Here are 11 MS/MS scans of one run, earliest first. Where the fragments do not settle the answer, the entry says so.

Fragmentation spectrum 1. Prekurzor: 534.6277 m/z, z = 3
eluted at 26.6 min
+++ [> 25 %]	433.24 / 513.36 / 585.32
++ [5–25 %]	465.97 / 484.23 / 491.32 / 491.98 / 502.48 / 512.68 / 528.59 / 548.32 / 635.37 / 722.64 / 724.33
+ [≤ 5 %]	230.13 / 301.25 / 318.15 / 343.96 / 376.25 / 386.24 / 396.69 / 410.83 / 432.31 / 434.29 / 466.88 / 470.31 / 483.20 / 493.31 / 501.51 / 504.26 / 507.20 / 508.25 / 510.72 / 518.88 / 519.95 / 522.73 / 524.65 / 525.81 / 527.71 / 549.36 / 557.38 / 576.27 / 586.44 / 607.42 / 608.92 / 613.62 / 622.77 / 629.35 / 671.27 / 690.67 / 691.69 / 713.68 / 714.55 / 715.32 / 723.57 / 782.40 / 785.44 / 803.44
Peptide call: [TMT6plex]-RPYSSFSN[Deamidated]GK[TMT6plex]
Reliability: secure
Observed mass: 1600.861 Da
Explained peaks: 376.25 -> y1, 433.24 -> y2, 548.32 -> y3, 635.37 -> y4, 410.83 -> b5²⁺, 484.23 -> b6²⁺, 527.71 -> b7²⁺, 585.32 -> b8²⁺, 803.44 -> b5-NH3, 528.59 -> precursor-H2O³⁺, 434.29 -> y2 iso1, 549.36 -> y3 iso1

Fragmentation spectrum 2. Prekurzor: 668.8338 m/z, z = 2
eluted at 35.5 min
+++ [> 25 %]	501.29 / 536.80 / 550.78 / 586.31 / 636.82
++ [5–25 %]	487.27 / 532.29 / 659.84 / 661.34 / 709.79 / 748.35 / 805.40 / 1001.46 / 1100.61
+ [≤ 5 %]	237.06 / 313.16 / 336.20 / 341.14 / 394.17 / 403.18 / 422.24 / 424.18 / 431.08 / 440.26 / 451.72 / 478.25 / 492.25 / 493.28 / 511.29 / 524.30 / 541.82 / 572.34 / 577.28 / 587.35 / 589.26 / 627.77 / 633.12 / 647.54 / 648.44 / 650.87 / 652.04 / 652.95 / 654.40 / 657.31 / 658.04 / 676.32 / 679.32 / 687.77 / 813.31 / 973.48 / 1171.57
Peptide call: [TMT6plex]-YMHSGPVVAM[Oxidation]
Reliability: secure
Observed mass: 1335.653 Da
Explained peaks: 237.06 -> y2, 336.20 -> y3, 532.29 -> y5, 589.26 -> y6, 524.30 -> b2, 661.34 -> b3, 748.35 -> b4, 805.40 -> b5, 403.18 -> b5²⁺, 451.72 -> b6²⁺, 1001.46 -> b7, 501.29 -> b7²⁺, 1100.61 -> b8, 550.78 -> b8²⁺, 1171.57 -> b9, 586.31 -> b9²⁺, 659.84 -> precursor-H2O²⁺

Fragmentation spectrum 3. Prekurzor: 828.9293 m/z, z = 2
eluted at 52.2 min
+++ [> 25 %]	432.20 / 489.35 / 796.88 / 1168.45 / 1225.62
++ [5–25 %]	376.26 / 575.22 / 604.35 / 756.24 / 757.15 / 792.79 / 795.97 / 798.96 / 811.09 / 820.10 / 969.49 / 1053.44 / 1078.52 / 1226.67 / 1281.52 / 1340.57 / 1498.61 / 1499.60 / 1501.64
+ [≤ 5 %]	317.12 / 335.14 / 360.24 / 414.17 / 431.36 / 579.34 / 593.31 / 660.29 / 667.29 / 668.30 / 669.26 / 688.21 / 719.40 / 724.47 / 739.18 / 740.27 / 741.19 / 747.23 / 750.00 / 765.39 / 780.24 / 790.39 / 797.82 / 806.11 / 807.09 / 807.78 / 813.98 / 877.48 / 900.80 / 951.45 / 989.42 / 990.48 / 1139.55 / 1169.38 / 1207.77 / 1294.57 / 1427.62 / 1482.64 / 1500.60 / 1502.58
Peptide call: [TMT6plex]-SN[Deamidated]FSNSADDIK[TMT6plex]
Reliability: probable
Observed mass: 1655.844 Da
Explained peaks: 376.26 -> y1, 489.35 -> y2, 604.35 -> y3, 719.40 -> y4, 790.39 -> y5, 877.48 -> y6, 1078.52 -> y8, 1225.62 -> y9, 1340.57 -> y10, 317.12 -> b1, 432.20 -> b2, 579.34 -> b3, 780.24 -> b5, 1053.44 -> b8, 1168.45 -> b9, 1281.52 -> b10, 414.17 -> b2-H2O, 820.10 -> precursor-H2O²⁺, 1169.38 -> b9 iso1, 1226.67 -> y9 iso1

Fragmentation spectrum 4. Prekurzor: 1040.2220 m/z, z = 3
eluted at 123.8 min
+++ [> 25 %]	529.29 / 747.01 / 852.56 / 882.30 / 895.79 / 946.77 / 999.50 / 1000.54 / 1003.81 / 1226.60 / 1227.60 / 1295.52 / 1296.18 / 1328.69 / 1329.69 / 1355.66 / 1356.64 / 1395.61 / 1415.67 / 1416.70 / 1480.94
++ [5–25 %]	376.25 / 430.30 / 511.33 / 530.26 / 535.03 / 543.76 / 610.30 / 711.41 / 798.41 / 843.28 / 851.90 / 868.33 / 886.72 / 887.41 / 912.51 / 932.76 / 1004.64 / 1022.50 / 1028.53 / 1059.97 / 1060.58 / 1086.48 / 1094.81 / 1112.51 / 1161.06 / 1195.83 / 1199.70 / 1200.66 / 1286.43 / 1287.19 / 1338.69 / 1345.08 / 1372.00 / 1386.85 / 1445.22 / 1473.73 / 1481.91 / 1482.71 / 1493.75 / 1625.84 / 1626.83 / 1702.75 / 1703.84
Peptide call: [TMT6plex]-VTVPTSGNTIESPLHENISNSTSFK[TMT6plex] selected as M+1
Reliability: favoured
Also possible: [TMT6plex]-VTVPTSGNTIESPLHEN[Deamidated]ISNSTSFK[TMT6plex] (outside chance)
Deamidation and a 13C precursor both add about 1 Da.
Observed mass: 3117.644 Da (M+1 peak)
Explained peaks for the leading candidate: 376.25 -> y1, 610.30 -> y3, 711.41 -> y4, 798.41 -> y5, 912.51 -> y6, 999.50 -> y7, 1112.51 -> y8, 1226.60 -> y9, 1355.66 -> y10, 747.01 -> y11²⁺, 1702.75 -> y13, 851.90 -> y13²⁺, 895.79 -> y14²⁺, 1295.52 -> y22²⁺, 1345.08 -> y23²⁺, 1395.61 -> y24²⁺, 430.30 -> b2, 529.29 -> b3, 1086.48 -> b9, 543.76 -> b9²⁺, 1199.70 -> b10, 1328.69 -> b11, 1415.67 -> b12, 1625.84 -> b14, 882.30 -> b15²⁺, 946.77 -> b16²⁺, 1003.81 -> b17²⁺, 1059.97 -> b18²⁺, 1161.06 -> b20²⁺, 1372.00 -> b24²⁺, 1338.69 -> y10-NH3, 511.33 -> b3-H2O, 530.26 -> b3 iso1, 1000.54 -> y7 iso1, 1200.66 -> b10 iso1, 1227.60 -> y9 iso1, 1329.69 -> b11 iso1, 1356.64 -> y10 iso1, 1416.70 -> b12 iso1, 1626.83 -> b14 iso1

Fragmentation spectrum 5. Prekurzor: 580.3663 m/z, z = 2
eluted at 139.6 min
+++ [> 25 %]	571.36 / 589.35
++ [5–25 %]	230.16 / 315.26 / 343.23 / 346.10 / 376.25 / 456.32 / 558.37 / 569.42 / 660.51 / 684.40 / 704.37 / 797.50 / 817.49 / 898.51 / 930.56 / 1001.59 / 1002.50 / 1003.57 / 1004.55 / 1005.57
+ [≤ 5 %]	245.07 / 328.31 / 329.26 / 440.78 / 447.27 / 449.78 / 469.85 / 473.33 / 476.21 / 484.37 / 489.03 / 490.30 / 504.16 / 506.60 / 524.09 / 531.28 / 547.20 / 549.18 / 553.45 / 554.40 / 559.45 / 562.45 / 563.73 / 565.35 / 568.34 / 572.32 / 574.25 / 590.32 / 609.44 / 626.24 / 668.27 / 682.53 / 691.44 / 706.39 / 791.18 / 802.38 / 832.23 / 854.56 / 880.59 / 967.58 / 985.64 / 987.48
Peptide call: [TMT6plex]-ILDIITSR
Reliability: secure
Observed mass: 1158.718 Da
Explained peaks: 476.21 -> y4, 589.35 -> y5, 704.37 -> y6, 817.49 -> y7, 343.23 -> b1, 456.32 -> b2, 684.40 -> b4, 797.50 -> b5, 898.51 -> b6, 985.64 -> b7, 245.07 -> y2-NH3, 346.10 -> y3-NH3, 553.45 -> b3-H2O, 880.59 -> b6-H2O, 967.58 -> b7-H2O, 315.26 -> a1, 590.32 -> y5 iso1

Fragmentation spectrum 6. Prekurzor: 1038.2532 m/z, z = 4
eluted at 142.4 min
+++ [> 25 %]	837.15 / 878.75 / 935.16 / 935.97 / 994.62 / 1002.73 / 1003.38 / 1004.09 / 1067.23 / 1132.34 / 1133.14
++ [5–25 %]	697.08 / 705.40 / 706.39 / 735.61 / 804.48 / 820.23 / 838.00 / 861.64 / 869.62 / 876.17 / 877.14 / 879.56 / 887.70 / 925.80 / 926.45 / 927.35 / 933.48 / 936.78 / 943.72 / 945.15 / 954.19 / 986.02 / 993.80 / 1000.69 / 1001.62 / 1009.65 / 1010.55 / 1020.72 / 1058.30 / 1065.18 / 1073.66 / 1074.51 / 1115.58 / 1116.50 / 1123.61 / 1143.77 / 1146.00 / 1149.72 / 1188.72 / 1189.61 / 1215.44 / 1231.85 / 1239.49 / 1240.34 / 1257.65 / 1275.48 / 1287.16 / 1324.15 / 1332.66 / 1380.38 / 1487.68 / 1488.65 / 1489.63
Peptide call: [TMT6plex]-C[Carbamidomethyl]SGPNGQANGDTVNATLMQPGVN[Deamidated]GPMGTNFQVNTNK[TMT6plex]
Reliability: uncertain
Also possible: [TMT6plex]-C[Carbamidomethyl]SGPNGQAN[Deamidated]GDTVNATLMQPGVNGPMGTNFQVNTNK[TMT6plex] (outside chance); [TMT6plex]-C[Carbamidomethyl]SGPNGQANGDTVNATLMQPGVNGPMGTNFQ[Deamidated]VNTNK[TMT6plex] (outside chance)
The peaks do not settle the modification site.
Observed mass: 4148.984 Da
Explained peaks for the leading candidate: 705.40 -> y4, 804.48 -> y5, 1003.38 -> y17²⁺, 1067.23 -> y18²⁺, 1239.49 -> y21²⁺, 1275.48 -> y22²⁺, 1332.66 -> y23²⁺, 1001.62 -> b8, 1115.58 -> b9, 1487.68 -> b13, 837.15 -> b15²⁺, 1009.65 -> b18²⁺, 1073.66 -> b19²⁺, 1257.65 -> b23²⁺, 1000.69 -> b18-H2O²⁺, 1488.65 -> b13 iso1

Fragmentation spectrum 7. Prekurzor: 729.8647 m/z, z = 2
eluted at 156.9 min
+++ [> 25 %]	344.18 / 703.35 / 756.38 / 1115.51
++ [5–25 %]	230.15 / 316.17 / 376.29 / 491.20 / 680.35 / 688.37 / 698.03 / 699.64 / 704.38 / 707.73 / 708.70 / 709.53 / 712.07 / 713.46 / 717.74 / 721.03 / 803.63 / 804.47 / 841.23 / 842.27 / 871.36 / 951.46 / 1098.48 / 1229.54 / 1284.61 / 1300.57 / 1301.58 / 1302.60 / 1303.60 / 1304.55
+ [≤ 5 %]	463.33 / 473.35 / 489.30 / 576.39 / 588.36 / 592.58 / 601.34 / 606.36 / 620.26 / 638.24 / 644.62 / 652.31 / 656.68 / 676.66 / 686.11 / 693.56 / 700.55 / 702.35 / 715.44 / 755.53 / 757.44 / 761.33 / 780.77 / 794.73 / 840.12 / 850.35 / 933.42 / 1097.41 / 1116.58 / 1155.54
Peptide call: [TMT6plex]-NPFDTFFGQ[Deamidated]R
Reliability: secure
Observed mass: 1457.715 Da
Explained peaks: 756.38 -> y6, 871.36 -> y7, 1115.51 -> y9, 344.18 -> b1, 588.36 -> b3, 703.35 -> b4, 804.47 -> b5, 951.46 -> b6, 1155.54 -> b8, 1284.61 -> b9, 491.20 -> y4-NH3, 638.24 -> y5-NH3, 1097.41 -> y9-H2O, 933.42 -> b6-H2O, 316.17 -> a1, 1098.48 -> b7 or y9-NH3, 721.03 -> precursor-H2O²⁺, 704.38 -> b4 iso1, 757.44 -> y6 iso1, 1116.58 -> y9 iso1

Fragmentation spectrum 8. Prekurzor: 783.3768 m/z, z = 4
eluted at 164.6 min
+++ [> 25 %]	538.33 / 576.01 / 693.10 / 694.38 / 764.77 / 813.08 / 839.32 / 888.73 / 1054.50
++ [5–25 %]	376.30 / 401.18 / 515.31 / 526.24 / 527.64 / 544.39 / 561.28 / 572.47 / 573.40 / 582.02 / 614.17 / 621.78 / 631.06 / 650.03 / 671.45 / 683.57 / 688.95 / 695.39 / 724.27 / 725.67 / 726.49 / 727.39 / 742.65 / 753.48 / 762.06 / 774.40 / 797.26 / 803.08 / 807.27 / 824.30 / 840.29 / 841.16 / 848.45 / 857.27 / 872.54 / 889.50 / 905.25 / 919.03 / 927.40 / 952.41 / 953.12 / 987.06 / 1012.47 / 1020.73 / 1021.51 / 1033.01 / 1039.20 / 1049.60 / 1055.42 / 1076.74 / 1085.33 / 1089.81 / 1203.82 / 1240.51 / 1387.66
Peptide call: [TMT6plex]-MGLYPGLEGFRPVEQC[Carbamidomethyl]NLDYC[Carbamidomethyl]PER selected as M+1
Reliability: probable
Observed mass: 3129.478 Da (M+1 peak)
Explained peaks: 401.18 -> y3, 561.28 -> y4, 724.27 -> y5, 839.32 -> y6, 952.41 -> y7, 1020.73 -> y16²⁺, 1085.33 -> y17²⁺, 813.08 -> y20³⁺, 694.38 -> b4, 848.45 -> b6, 824.30 -> b13²⁺, 888.73 -> b14²⁺, 1089.81 -> b17²⁺, 1203.82 -> b19²⁺, 695.39 -> b4 iso1

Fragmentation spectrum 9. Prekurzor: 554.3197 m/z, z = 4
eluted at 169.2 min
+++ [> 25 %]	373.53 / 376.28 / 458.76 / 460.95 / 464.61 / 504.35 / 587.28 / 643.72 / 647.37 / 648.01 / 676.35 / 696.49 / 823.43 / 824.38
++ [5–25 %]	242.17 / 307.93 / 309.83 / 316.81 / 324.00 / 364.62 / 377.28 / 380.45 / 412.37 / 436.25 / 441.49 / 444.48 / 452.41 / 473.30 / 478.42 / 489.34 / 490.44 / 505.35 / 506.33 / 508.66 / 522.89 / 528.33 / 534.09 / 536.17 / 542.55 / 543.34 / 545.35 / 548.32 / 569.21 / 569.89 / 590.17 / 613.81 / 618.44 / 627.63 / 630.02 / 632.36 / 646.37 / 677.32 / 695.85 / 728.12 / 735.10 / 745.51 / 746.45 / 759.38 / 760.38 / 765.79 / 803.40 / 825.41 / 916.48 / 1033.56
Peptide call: [TMT6plex]-STEEFPPLQPILQQK[TMT6plex] selected as M+1
Reliability: secure
Observed mass: 2213.250 Da (M+1 peak)
Explained peaks: 376.28 -> y1, 504.35 -> y2, 632.36 -> y3, 316.81 -> y3²⁺, 745.51 -> y4, 373.53 -> y4²⁺, 478.42 -> y6²⁺, 542.55 -> y7²⁺, 647.37 -> y9²⁺, 695.85 -> y10²⁺, 676.35 -> b4, 823.43 -> b5, 630.02 -> b9²⁺, 735.10 -> b11²⁺, 377.28 -> y1 iso1, 677.32 -> b4 iso1

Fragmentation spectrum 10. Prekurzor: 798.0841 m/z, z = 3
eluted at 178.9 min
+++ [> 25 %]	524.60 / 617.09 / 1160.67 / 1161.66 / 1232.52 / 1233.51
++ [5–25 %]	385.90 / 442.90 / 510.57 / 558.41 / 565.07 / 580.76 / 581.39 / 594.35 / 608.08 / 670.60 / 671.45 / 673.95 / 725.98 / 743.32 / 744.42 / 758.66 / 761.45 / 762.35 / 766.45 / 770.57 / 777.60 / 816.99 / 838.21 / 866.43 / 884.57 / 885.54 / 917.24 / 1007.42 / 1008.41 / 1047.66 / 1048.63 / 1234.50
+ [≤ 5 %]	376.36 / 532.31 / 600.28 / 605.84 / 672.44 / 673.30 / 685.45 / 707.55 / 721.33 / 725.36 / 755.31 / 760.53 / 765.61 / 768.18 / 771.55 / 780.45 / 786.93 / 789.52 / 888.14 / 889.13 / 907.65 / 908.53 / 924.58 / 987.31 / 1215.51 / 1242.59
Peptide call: [TMT6plex]-TNLIVNYLPQN[Deamidated]MTQDELR
Reliability: uncertain
Also possible: [TMT6plex]-TNLIVNYLPQNMTQ[Deamidated]DELR (uncertain)
The peaks do not settle the modification site.
Observed mass: 2391.230 Da
Explained peaks for the leading candidate: 532.31 -> y4, 761.45 -> y6, 1007.42 -> y8, 1232.52 -> y10, 617.09 -> y10²⁺, 673.30 -> y11²⁺, 558.41 -> b3, 671.45 -> b4, 770.57 -> b5, 884.57 -> b6, 442.90 -> b6²⁺, 1047.66 -> b7, 524.60 -> b7²⁺, 1160.67 -> b8, 743.32 -> y6-H2O, 1215.51 -> y10-NH3, 672.44 -> b4 iso1, 771.55 -> b5 iso1, 885.54 -> b6 iso1, 1008.41 -> y8 iso1, 1048.63 -> b7 iso1

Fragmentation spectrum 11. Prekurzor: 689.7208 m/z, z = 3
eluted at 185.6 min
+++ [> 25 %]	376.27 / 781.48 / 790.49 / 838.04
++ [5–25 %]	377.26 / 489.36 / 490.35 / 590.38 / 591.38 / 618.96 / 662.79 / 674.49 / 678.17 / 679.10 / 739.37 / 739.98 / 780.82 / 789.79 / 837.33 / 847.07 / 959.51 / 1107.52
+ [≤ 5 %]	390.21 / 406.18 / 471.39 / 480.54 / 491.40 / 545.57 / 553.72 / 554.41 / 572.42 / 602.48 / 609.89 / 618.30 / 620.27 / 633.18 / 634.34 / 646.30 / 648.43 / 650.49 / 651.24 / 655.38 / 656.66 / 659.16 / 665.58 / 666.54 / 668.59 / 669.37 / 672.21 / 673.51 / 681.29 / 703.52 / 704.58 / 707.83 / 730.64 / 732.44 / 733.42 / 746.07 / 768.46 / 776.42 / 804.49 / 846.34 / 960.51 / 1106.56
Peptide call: [TMT6plex]-PYEINLM[Oxidation]EELTLK[TMT6plex]
Reliability: secure
Observed mass: 2066.141 Da
Explained peaks: 376.27 -> y1, 489.36 -> y2, 590.38 -> y3, 703.52 -> y4, 668.59 -> y9²⁺, 732.44 -> b4, 959.51 -> b6, 1106.56 -> b7, 618.30 -> b8²⁺, 739.37 -> b10²⁺, 572.42 -> y3-H2O, 837.33 -> b12-H2O²⁺, 377.26 -> y1 iso1, 704.58 -> y4 iso1

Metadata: This sample is of Homo sapiens origin. The sample: run type: fraction series; strain: Jurkat; material: cells; health: T-cell acute lymphoblastic leukemia cell line; time: 4 hours; tmt channels: vehicle (DMSO) x3, ALV1 1 µM, ALV2 1 µM; fraction: 5. The peptides result from digestion with trypsin. MS2 spectra: CID, acquired on Orbitrap Fusion Lumos. Fragment m/z values are accurate only to about 0.5.